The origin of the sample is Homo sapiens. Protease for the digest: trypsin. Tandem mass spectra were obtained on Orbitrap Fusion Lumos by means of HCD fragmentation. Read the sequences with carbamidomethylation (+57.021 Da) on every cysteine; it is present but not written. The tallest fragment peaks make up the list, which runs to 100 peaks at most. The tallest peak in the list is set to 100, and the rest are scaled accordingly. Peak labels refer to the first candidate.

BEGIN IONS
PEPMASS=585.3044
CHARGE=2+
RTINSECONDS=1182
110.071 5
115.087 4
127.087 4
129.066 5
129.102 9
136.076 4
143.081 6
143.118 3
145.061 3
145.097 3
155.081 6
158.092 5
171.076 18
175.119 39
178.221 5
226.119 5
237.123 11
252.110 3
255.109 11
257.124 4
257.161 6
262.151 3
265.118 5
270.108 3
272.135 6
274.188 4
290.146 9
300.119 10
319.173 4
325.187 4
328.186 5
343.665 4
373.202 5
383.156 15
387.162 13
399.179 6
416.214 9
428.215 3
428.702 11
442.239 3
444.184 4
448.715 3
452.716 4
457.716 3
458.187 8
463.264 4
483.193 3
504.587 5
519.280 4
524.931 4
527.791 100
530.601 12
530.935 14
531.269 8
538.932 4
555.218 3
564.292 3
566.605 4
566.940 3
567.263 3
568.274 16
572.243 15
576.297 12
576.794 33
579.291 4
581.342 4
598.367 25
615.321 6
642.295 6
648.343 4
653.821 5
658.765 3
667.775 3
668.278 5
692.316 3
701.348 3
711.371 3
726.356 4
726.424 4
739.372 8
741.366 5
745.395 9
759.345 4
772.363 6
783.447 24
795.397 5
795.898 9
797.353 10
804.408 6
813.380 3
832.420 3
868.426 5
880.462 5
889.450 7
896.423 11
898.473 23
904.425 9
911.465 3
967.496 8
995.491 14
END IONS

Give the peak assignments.
y1 175.119; y2 274.188; y5 598.367; y6 726.424; y7 783.447; y8 898.473; y9(2+) 527.791; b2 272.135; b3 387.162; b4 444.184; b5 572.243; b7 797.353; b7(2+) 399.179; b8 896.423; b8(2+) 448.715; b9 995.491; y1-NH3 158.092; y2-NH3 257.161; y5-NH3 581.342; y8-H2O 880.462; y9-NH3(2+) 519.280; b2-NH3 255.109; b5-NH3 555.218; a8 868.426; a9 967.496; precursor-H2O(2+) 576.297; precursor-NH3(2+) 576.794; int QP 226.119; int PQV 325.187

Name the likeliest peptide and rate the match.
DRDGQPQVVR
Confidence: 99%

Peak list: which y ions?
y1, y2, y5, y6, y7, y8 and y9.

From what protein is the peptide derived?
Tenascin-X (TNXB, P22105), residues 3202 to 3211.

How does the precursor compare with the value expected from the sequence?
Calculated m/z 585.3047 implies an error of -0.5 ppm.